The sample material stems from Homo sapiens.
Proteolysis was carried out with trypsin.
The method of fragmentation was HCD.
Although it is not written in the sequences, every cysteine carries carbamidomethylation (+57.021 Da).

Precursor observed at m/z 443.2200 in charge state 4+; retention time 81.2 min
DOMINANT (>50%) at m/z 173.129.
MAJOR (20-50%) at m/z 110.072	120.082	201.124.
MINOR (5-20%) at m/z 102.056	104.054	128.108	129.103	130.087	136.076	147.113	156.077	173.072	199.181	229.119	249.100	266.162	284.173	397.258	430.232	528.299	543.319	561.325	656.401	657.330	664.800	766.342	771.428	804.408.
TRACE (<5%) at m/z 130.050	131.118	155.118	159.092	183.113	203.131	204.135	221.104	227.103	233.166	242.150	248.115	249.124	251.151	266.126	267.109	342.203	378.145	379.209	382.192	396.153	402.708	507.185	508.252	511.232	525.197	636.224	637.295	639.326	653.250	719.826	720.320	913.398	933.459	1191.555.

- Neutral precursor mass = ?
  In daltons, 1768.851, from (m/z − 1.00728) × 4.

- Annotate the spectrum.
  y1+ +K 147.113, y2+ +H 284.173, y3+ +L 397.258, y4+ +M 528.299, y5+ +E 657.330, y6+ +F 804.408, y6++ 402.708, y7+ +E 933.459, y9+ +EE 1191.555, y10++ +H 664.800, b2+ +SI 201.124, y1-H2O+ 129.103, y1-NH3+ 130.087, y2-H2O+ 266.162, y5-H2O+ 639.326, y11-H2O++ 719.826, y11-NH3++ 720.320, b2-H2O+ 183.113, b5-H2O+ 561.325, a2+ 173.129, int IQ 242.150, int HE-H2O 249.100, int LH 251.151, int QH 266.126, int HE 267.109, int HEE-H2O 378.145, int IQH 379.209, int MLH 382.192, int HEE 396.153, int IQHE 508.252, int EMLH 511.232, int HEEE 525.197, immonium E 102.056, immonium M 104.054, immonium H 110.072, immonium F 120.082

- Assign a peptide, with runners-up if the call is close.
  SIIQHEEEFEMLHK
Probability correct: 99%

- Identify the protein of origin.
  Chromodomain-helicase-DNA-binding protein 2 (CHD2, O14647), residues 1221 to 1234.